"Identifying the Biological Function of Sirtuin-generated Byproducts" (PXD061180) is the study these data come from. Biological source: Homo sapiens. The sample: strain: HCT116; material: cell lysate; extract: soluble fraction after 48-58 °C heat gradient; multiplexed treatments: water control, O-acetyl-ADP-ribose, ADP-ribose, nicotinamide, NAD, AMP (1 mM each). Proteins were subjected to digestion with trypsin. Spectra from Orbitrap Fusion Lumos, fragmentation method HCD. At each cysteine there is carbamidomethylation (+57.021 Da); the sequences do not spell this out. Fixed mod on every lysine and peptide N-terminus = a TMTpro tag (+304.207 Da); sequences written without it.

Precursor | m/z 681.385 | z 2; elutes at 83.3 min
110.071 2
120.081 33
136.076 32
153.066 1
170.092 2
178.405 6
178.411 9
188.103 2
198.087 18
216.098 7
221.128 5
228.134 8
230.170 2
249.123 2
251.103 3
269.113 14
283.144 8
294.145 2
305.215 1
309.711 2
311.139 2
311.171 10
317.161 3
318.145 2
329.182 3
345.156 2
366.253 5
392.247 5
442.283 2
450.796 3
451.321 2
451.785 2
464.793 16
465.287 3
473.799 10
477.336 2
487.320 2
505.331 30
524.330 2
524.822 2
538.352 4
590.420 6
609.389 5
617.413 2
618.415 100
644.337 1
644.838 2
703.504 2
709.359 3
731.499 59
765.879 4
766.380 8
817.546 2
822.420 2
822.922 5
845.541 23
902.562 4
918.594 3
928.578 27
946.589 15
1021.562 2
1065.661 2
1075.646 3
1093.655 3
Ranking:
- SLIINTFYS, probability 0.99
PTMs: only the fixed ones; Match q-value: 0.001; Observed mass: 1360.755 Da; Peptide ends: one end was not made by the enzyme
Fragment annotation:
ion	m/z
y(2)+ +YS	269.113
b(1)+ +S	392.247
b(2)+ +L	505.331
b(3)+ +I	618.415
b(4)+ +I	731.499
b(5)+ +N	845.541
b(6)+ +T	946.589
b(7)+ +F	1093.655
y(2)-H2O+	251.103
b(2)-H2O+	487.320
b(6)-H2O+	928.578
b(7)-H2O+	1075.646
a(2)+	477.336
a(3)+	590.420
a(4)+	703.504
a(5)+	817.546
a(6)+	918.594
a(7)+	1065.661
NT-CO internal	188.103
NT-H2O internal	198.087
NT internal	216.098
TF-CO internal	221.128
IN internal	228.134
TF internal	249.123
FY-CO internal	283.144
FY internal	311.139
INT-H2O internal	311.171
INT internal	329.182
imm F	120.081
imm Y	136.076
intact tag	305.215